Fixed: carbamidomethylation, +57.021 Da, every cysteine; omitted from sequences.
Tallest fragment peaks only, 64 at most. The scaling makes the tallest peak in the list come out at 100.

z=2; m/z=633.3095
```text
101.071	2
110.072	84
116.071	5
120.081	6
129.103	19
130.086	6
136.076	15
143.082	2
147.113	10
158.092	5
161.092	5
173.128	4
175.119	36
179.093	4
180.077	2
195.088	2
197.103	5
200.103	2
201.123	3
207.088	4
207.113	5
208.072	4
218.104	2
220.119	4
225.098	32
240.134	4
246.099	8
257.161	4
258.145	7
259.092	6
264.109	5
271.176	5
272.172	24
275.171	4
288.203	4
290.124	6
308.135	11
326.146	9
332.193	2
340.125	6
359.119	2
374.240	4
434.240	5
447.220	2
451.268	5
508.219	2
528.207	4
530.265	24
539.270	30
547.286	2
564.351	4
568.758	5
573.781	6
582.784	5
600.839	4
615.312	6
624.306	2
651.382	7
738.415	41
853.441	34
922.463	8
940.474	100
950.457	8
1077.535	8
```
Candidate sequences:
1. TSHSDSSIYLR (prob. 99%)
Modified residues: none; Calculated monoisotopic mass: 1264.6048 Da; Error: -0.3 ppm; Backbone bonds with an ion: 10 of 10; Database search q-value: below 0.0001; Organism: Homo sapiens
Peak identities: 110.07 [immonium H], 136.08 [immonium Y], 158.09 [y1-NH3], 161.09 [a2], 173.13 [int(SI-CO)], 175.12 [y1], 197.10 [int(SH-CO)], 201.12 [int(SI)], 207.09 [int(SH-H2O)], 225.10 [int(SH)], 271.18 [y2-NH3], 288.20 [y2], 308.14 [b3-H2O], 326.15 [b3], 340.13 [int(HSD)], 434.24 [y3-NH3], 451.27 [y3], 528.21 [b5], 530.27 [y9-H2O^2], 539.27 [y9^2], 564.35 [y4], 573.78 [y10-H2O^2], 582.78 [y10^2], 624.31 [precursor-H2O^2], 651.38 [y5], 738.42 [y6], 853.44 [y7], 922.46 [y8-H2O], 940.47 [y8], 1077.54 [y9]

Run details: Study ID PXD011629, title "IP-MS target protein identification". Sample conditions: material: SDS-PAGE gel band of immunoprecipitate; treatment: immunoprecipitation with monoclonal antibody; extract: antibody pull-down, in-gel digest. The proteins had been digested by trypsin. The spectra were recorded with HCD fragmentation.